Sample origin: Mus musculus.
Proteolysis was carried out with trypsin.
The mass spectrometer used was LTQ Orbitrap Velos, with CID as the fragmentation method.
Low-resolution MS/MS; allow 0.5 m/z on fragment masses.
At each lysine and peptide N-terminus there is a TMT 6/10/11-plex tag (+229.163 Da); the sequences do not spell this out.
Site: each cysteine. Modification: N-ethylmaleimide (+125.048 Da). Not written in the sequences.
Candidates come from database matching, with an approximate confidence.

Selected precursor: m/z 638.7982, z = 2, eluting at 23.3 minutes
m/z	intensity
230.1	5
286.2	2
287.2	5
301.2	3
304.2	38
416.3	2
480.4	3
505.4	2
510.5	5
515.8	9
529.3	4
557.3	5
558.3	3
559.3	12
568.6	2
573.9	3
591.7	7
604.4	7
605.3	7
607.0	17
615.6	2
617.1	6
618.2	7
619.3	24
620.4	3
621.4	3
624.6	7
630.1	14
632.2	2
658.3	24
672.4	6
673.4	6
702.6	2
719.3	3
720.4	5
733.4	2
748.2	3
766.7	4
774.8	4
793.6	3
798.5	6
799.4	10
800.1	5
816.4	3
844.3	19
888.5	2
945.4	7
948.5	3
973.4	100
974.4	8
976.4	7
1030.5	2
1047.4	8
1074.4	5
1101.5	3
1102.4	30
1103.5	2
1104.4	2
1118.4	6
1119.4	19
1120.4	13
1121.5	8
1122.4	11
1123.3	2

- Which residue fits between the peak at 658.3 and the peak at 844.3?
  Gap of 186.0 observed, consistent with residue mass 186.1 for tryptophan (W).

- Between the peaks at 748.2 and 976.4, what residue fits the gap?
  Here the gap is 228.2, a match for cysteine (C) with N-ethylmaleimide with its residue mass of 228.1.

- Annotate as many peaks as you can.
  304.2 is y2+, 619.3 is y4+, 748.2 is y5+, 976.4 is y6+, 301.2 is b1+, 529.3 is b2+, 658.3 is b3+, 844.3 is b4+, 973.4 is b5+, 1102.4 is b6+, 286.2 is y2-H2O+, 287.2 is y2-NH3+, 416.3 is y3-NH3+, 945.4 is a5+, 630.1 is precursor-H2O++, 620.4 is y4+ isotope, 974.4 is b5+ isotope, 1103.5 is b6+ isotope

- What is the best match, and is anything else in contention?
  ACEWEER [99%]